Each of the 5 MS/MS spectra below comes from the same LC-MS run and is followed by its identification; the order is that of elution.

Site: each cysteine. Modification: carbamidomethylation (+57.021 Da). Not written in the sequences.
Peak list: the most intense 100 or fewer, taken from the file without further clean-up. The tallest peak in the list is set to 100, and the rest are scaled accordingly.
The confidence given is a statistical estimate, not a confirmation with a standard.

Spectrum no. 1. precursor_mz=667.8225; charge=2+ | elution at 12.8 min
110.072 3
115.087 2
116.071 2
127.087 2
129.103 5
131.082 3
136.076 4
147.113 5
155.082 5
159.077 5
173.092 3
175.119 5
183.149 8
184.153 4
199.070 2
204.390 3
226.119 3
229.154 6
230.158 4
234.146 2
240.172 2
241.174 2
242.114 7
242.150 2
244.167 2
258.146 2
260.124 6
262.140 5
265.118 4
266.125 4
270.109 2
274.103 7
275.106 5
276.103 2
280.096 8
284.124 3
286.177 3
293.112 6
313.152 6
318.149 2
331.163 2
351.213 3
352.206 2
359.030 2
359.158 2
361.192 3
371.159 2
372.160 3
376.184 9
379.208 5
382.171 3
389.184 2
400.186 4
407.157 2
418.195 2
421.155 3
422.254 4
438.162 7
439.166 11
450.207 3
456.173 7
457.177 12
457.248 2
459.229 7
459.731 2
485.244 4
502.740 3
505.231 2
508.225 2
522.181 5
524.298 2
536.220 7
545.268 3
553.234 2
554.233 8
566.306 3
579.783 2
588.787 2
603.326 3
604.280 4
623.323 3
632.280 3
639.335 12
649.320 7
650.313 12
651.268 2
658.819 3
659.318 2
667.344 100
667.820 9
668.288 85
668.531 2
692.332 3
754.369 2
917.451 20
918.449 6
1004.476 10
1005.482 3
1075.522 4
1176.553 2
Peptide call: SATASPQFSSHSK (prob. 99%)
Elemental formula: C56H87N17O21; Error: +3.1 ppm
Identified fragments:
147.113  y1
234.146  y2
545.268  y5
692.332  y6
917.451  y8
459.229  y8(2+)
1004.476  y9
502.740  y9(2+)
1075.522  y10
1176.553  y11
588.787  y11(2+)
159.077  b2
260.124  b3
331.163  b4
418.195  b5
129.103  y1-H2O
579.783  y11-H2O(2+)
242.114  b3-H2O
313.152  b4-H2O
400.186  b5-H2O
131.082  a2
658.819  precursor-H2O(2+)
667.820  precursor(2+)
110.072  imm. H
459.731  y8(2+) iso1
659.318  precursor-H2O(2+) iso1
918.449  y8 iso1
1005.482  y9 iso1

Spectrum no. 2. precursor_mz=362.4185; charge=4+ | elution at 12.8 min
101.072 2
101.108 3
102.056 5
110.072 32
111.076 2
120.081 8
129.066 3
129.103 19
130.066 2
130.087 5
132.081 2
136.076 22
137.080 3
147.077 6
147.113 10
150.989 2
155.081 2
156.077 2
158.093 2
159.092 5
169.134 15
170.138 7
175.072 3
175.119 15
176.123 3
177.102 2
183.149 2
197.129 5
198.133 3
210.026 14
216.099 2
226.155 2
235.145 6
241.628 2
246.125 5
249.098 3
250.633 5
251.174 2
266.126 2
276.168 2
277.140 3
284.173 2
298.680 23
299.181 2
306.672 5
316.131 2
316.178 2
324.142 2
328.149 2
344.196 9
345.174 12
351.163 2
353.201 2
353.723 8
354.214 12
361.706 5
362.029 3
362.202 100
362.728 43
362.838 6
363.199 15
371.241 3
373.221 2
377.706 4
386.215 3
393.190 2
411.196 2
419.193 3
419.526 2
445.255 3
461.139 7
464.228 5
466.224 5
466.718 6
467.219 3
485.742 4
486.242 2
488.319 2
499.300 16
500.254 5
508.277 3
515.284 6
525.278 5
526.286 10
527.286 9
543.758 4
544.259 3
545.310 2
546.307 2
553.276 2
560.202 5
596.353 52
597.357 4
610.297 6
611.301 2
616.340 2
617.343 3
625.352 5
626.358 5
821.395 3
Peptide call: SSWHQSSFHSTR (prob. 99%)
Elemental formula: C62H87N21O20; Error: +0.9 ppm
Identified fragments:
175.119  y1
276.168  y2
500.254  y4
250.633  y4(2+)
821.395  y7
411.196  y7(2+)
543.758  y9(2+)
175.072  b2
158.093  y1-NH3
241.628  y4-H2O(2+)
466.224  y8-H2O(2+)
466.718  y8-NH3(2+)
147.077  a2
101.072  imm. Q
110.072  imm. H
120.081  imm. F
159.092  imm. W
111.076  imm. H iso1
176.123  y1 iso1
467.219  y8-NH3(2+) iso1
544.259  y9(2+) iso1

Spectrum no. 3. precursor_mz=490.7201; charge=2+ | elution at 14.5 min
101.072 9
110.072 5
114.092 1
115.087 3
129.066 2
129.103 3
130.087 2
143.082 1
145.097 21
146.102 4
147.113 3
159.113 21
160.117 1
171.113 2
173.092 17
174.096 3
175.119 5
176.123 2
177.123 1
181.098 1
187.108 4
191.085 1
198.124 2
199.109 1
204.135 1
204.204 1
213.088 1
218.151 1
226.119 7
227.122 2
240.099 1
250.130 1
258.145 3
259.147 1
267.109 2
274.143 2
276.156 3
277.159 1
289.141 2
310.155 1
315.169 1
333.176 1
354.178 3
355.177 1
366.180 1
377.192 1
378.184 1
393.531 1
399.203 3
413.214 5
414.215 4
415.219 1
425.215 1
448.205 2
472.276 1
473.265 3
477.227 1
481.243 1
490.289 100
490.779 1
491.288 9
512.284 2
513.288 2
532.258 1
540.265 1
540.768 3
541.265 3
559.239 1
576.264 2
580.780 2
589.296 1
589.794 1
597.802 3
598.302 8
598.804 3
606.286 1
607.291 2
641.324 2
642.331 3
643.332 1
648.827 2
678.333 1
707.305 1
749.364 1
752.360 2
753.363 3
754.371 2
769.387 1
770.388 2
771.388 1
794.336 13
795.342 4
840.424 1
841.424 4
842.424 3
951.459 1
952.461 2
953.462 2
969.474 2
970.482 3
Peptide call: SVSMQDEGK (prob. 99%)
Elemental formula: C38H65N11O17S; Error: -2.5 ppm
Identified fragments:
147.113  y1
204.135  y2
333.176  y3
448.205  y4
576.264  y5
707.305  y6
794.336  y7
187.108  b2
274.143  b3
129.103  y1-H2O
130.087  y1-NH3
315.169  y3-H2O
559.239  y5-NH3
159.113  a2
101.072  imm. Q
160.117  a2 iso1
795.342  y7 iso1
Probably mixed in: TATPQQAQEVHEK (3+), giving b2 173.092, y2 276.156, y3 413.214, y4 512.284, y5 641.324, y6 769.387, y7 840.424

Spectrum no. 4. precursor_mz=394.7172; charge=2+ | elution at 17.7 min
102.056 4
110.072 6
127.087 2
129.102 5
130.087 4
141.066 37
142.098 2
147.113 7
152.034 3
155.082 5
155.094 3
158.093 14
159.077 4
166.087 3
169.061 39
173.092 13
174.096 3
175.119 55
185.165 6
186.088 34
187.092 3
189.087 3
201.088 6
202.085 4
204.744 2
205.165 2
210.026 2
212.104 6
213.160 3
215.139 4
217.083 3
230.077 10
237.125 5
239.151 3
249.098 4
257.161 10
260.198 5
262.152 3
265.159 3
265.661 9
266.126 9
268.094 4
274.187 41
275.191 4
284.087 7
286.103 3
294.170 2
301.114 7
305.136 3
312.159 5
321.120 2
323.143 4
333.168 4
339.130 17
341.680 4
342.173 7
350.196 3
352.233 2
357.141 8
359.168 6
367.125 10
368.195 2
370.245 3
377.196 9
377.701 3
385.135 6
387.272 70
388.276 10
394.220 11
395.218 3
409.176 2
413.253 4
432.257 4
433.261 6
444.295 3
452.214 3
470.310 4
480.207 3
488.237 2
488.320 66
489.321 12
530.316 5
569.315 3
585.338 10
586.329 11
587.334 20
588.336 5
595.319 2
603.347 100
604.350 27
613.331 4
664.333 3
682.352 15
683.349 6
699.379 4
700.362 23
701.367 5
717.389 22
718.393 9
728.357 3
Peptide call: ANDTLVR (prob. 99%)
Elemental formula: C32H57N11O12; Error: +1.3 ppm
Identified fragments:
175.119  y1
274.187  y2
387.272  y3
488.320  y4
603.347  y5
717.389  y6
186.088  b2
301.114  b3
257.161  y2-NH3
370.245  y3-NH3
470.310  y4-H2O
585.338  y5-H2O
699.379  y6-H2O
700.362  y6-NH3
350.196  y6-H2O(2+)
169.061  b2-NH3
284.087  b3-NH3
385.135  b4-NH3
158.093  a2
185.165  int LV-CO
189.087  int DT-CO
213.160  int LV
215.139  int TL
217.083  int DT
230.077  int ND
187.092  b2 iso1
275.191  y2 iso1
388.276  y3 iso1
489.321  y4 iso1
604.350  y5 iso1
701.367  y6-NH3 iso1
718.393  y6 iso1

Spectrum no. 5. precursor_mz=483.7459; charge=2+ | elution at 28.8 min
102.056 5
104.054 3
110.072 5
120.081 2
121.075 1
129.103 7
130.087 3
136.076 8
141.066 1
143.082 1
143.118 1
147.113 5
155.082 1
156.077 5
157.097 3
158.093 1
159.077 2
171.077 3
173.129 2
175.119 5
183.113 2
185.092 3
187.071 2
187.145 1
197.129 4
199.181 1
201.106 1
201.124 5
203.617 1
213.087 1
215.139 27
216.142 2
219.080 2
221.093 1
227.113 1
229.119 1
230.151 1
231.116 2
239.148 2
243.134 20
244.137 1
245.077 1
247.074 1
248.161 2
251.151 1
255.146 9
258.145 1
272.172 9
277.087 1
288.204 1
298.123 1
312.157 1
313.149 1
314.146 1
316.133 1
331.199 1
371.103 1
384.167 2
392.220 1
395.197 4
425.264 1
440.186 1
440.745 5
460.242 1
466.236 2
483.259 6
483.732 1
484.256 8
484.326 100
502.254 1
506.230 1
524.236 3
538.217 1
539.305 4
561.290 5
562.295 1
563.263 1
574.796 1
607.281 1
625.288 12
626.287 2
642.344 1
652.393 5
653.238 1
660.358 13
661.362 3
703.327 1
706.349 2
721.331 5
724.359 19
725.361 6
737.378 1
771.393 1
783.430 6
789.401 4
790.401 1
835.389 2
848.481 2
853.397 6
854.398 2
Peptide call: LEVTEM(ox)TK (prob. 99%)
Elemental formula: C40H71N9O16S; Error: +3.4 ppm
Identified fragments:
147.113  y1
248.161  y2
395.197  y3
524.236  y4
625.288  y5
313.149  y5(2+)
724.359  y6
853.397  y7
243.134  b2
129.103  y1-H2O
130.087  y1-NH3
230.151  y2-H2O
331.199  y3-CH4SO
460.242  y4-CH4SO
506.230  y4-H2O
561.290  y5-CH4SO
607.281  y5-H2O
660.358  y6-CH4SO
706.349  y6-H2O
789.401  y7-CH4SO
835.389  y7-H2O
215.139  a2
102.056  imm. E
104.054  imm. M
216.142  a2 iso1
244.137  b2 iso1
562.295  y5-CH4SO iso1
626.287  y5 iso1
661.362  y6-CH4SO iso1
725.361  y6 iso1
790.401  y7-CH4SO iso1
854.398  y7 iso1

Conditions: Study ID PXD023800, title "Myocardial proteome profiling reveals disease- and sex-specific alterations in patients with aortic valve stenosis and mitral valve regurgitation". The biological source of the sample is Homo sapiens. Left ventricular myocardial biopsies from patients with aortic valve stenosis, mitral valve regurgitation and healthy donor hearts were profiled by label-free proteomics to find disease- and sex-specific protein changes. Individual samples were measured on an Orbitrap Fusion, and a pooled reference peptide mix from all groups was measured on a Q Exactive HF-X. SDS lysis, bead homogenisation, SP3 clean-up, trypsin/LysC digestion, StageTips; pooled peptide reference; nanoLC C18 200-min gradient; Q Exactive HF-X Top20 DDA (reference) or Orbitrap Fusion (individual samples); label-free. Experimental condition: run type: pooled QC; method: Q Exactive HF-X, label-free data-dependent acquisition, unfractionated. Digest: trypsin. The peptide ions were fragmented by HCD.